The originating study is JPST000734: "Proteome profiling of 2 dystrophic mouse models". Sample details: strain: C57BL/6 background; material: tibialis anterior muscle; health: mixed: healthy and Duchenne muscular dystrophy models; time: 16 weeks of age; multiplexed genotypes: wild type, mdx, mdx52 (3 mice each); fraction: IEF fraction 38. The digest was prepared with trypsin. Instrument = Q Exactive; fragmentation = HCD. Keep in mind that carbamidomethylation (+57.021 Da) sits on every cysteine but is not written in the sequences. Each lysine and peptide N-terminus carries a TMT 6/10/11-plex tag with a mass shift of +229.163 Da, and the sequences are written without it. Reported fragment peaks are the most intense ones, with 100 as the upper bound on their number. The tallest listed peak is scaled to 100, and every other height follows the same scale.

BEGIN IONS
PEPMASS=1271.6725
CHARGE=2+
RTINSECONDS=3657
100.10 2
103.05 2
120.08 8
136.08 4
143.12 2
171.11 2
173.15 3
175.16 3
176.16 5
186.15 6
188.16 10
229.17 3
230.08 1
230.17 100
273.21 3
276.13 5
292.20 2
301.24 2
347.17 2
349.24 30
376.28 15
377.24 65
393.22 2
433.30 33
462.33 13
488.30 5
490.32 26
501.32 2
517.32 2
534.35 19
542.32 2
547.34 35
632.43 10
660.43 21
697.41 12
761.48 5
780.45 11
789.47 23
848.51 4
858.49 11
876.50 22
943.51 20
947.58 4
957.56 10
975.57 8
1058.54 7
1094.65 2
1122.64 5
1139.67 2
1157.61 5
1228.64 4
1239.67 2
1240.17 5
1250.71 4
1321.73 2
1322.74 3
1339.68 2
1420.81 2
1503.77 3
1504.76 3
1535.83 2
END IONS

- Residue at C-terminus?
  Lysine, i.e. K.

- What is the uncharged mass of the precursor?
  Subtract 1.00728 from the m/z and multiply the result by 2: 2541.330 Da.

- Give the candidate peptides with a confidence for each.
  FIGLESVFQAVDYM(+15.99)YTGK
Chance of being right: 0.99

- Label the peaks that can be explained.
  376.28 is y1 | 433.30 is y2 | 534.35 is y3 | 697.41 is y4 | 377.24 is b1 | 490.32 is b2 | 547.34 is b3 | 660.43 is b4 | 789.47 is b5 | 876.50 is b6 | 975.57 is b7 | 1122.64 is b8 | 1250.71 is b9 | 1321.73 is b10 | 1420.81 is b11 | 1535.83 is b12 | 517.32 is y3-NH3 | 780.45 is y5-CH4SO | 943.51 is y6-CH4SO | 1058.54 is y7-CH4SO | 1157.61 is y8-CH4SO | 1228.64 is y9-CH4SO | 1503.77 is y11-CH4SO | 858.49 is b6-H2O | 957.56 is b7-H2O | 349.24 is a1 | 462.33 is a2 | 632.43 is a4 | 761.48 is a5 | 848.51 is a6 | 947.58 is a7 | 1094.65 is a8 | 1239.67 is precursor-CH4SO++ | 143.12 is int(IG-CO) | 171.11 is int(IG) | 276.13 is int(FQ) | 347.17 is int(FQA) | 120.08 is F immonium | 136.08 is Y immonium | 230.17 is intact tag | 1240.17 is precursor-CH4SO++ M+1 | 1322.74 is b10 M+1 | 1504.76 is y11-CH4SO M+1

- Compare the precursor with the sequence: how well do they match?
  Theory gives m/z 1271.6688; the error is then +2.9 ppm.

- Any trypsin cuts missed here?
  Missed sites: 0.

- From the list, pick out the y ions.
  y1, y2, y3 and y4.